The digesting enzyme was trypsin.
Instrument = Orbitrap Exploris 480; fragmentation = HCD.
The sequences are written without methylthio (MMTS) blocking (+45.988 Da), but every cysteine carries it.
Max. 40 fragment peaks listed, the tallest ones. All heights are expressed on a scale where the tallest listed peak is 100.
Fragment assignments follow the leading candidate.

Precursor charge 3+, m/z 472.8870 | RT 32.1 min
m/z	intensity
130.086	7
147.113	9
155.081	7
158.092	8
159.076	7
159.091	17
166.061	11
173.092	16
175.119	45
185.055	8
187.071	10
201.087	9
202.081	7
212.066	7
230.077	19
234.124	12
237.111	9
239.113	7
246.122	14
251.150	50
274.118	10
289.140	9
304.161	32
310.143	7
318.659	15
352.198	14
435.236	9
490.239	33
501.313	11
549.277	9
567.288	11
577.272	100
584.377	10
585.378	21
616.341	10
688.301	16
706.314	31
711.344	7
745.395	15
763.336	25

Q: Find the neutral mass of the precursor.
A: Evaluating 3 × (m/z − 1.00728) gives 1415.639 Da.

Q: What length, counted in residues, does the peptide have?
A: It has 12 residues.

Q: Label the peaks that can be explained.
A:
* 175.119 = y1
* 304.161 = y2
* 490.239 = y3
* 577.272 = y4
* 289.140 = y4 2+
* 706.314 = y5
* 763.336 = y6
* 251.150 = b2
* 352.198 = b3
* 567.288 = b5
* 711.344 = b7
* 158.092 = y1-NH3
* 237.111 = y3-NH3 2+
* 688.301 = y5-H2O
* 435.236 = b4-H2O
* 549.277 = b5-H2O
* 318.659 = b6-H2O 2+
* 159.076 = int(GE-CO)
* 187.071 = int(GE)
* 202.081 = int(NS)
* 239.113 = int(HT)
* 246.122 = int(SW-CO)
* 274.118 = int(SW)
* 159.091 = imm(W)

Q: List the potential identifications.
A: LHTTNSGESWER (99%)